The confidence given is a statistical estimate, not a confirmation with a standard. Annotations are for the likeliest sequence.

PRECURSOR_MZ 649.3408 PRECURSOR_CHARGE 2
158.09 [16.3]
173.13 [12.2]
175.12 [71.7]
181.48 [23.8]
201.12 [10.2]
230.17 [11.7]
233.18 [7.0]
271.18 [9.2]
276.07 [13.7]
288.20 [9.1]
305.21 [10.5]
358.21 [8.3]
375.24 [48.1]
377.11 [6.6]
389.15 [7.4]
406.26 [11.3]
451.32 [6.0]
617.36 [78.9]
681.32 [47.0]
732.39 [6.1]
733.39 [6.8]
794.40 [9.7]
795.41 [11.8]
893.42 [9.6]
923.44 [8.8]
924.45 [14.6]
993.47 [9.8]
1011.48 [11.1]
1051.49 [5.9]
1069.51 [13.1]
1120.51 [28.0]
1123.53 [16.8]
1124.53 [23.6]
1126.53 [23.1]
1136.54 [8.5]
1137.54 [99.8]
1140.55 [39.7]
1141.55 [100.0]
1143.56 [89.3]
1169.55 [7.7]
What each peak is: 175.12 -> y1 +R, 288.20 -> y2 +I, 617.36 -> y5 +LSE, 732.39 -> y6 +D, 681.32 -> b3 +(tmtpro)-M(ox)ND, 794.40 -> b4 +L, 158.09 -> y1-17, 271.18 -> y2-17, 305.21 -> intact tag
Top candidate: (tmtpro)-M(ox)NDLSEIR
Certainty: 75%
Runners-up: (tmtpro)-M(ox)NDLESIR (20%)
Measured neutral mass: 1296.667 Da

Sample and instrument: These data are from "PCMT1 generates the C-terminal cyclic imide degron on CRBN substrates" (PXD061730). Organisms in this study: Homo sapiens and Mus musculus. Sample details: run type: fraction series; material: hippocampus; tmt channels: wild type and Crbn knockout mice (4 each); fraction: 14. Enzymatic digestion was performed using trypsin. Recorded with HCD fragmentation (instrument: Orbitrap Eclipse).